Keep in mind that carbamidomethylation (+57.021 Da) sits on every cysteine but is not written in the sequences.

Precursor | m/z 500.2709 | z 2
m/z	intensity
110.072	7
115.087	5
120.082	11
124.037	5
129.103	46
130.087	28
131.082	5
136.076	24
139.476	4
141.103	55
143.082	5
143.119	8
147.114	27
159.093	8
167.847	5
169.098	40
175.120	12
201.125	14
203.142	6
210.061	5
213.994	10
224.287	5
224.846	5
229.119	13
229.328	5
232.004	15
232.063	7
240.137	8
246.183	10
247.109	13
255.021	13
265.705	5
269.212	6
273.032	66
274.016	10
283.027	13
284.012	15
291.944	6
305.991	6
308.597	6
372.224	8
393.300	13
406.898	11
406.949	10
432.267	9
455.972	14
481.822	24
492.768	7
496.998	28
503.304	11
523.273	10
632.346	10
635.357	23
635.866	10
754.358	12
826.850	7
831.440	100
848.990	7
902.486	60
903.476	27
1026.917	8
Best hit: PAAQEAWVK
Posterior probability: 99%
Chemical formula: C46H70N12O13; Precursor mass error: +8.7 ppm; Protein's organism: Homo sapiens; Precursor neutral mass: 998.527 Da
Peak assignments: y1-H2O 129.103, y1-NH3 130.087, a2 141.103, y1 147.114, imm W 159.093, b2 169.098, b3 240.137, y2 246.183, y3 432.267, y4 503.304, y5 632.346, b7 754.358, y7 831.440, y8 902.486

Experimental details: Sample source (organism): Homo sapiens. Peptides were fragmented with HCD.